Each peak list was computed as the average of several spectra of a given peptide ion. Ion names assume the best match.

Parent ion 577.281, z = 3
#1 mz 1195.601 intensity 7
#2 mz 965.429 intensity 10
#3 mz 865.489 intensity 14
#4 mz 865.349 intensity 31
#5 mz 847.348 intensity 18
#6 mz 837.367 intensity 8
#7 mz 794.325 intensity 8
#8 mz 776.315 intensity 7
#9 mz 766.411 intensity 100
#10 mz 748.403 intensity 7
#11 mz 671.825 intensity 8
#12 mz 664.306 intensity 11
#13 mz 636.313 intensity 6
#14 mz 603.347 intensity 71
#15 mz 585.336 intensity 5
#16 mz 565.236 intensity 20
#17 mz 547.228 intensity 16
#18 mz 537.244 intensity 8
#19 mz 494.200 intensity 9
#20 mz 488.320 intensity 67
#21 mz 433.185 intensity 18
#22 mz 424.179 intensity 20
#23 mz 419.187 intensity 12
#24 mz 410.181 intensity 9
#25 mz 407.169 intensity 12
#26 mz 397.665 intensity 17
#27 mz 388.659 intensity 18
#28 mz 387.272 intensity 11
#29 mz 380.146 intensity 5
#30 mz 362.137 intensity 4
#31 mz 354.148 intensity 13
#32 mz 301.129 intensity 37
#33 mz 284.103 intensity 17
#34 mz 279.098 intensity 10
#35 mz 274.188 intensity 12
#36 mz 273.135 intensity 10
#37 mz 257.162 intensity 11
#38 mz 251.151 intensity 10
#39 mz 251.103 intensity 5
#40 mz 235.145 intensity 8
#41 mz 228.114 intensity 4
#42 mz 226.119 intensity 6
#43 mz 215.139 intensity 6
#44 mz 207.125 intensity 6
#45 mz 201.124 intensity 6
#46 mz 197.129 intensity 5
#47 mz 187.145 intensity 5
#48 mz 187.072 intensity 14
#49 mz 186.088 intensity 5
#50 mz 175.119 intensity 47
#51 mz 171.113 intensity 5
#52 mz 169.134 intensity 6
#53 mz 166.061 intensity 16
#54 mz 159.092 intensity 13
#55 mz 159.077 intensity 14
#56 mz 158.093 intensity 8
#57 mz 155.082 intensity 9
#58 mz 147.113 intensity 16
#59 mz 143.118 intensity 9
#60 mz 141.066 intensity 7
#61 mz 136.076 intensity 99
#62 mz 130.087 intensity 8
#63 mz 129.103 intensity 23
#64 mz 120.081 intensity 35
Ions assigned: 175.119 y(1), 274.188 y(2), 387.272 y(3), 488.320 y(4), 603.347 y(5), 766.411 y(6), 1195.601 y(11), 301.129 b(2), 354.148 b(6)(2+), 794.325 b(7), 397.665 b(7)(2+), 433.185 b(8)(2+), 158.093 y(1)-NH3, 257.162 y(2)-NH3, 585.336 y(5)-H2O, 748.403 y(6)-H2O, 776.315 b(7)-H2O, 388.659 b(7)-H2O(2+), 847.348 b(8)-H2O, 424.179 b(8)-H2O(2+), 273.135 a(2), 141.066 int(SA-H2O), 143.118 int(AV-CO), 159.077 int(SA), 171.113 int(AV), 187.145 int(TI-CO), 197.129 int(TI-H2O), 215.139 int(TI), 251.103 int(YD-CO), 279.098 int(YD), 362.137 int(YDT-H2O), 380.146 int(YDT), 407.169 int(PHGD), 494.200 int(PHGDS), 565.236 int(PHGDSA), 136.076 imm Y
Sequences that fit:
1. YHPHGDSAVYDTIVR: 0.80
2. YHPHGDSAVYN[Deamidated]TIVR: 0.05

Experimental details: Species: Escherichia coli. The fragments were produced by HCD.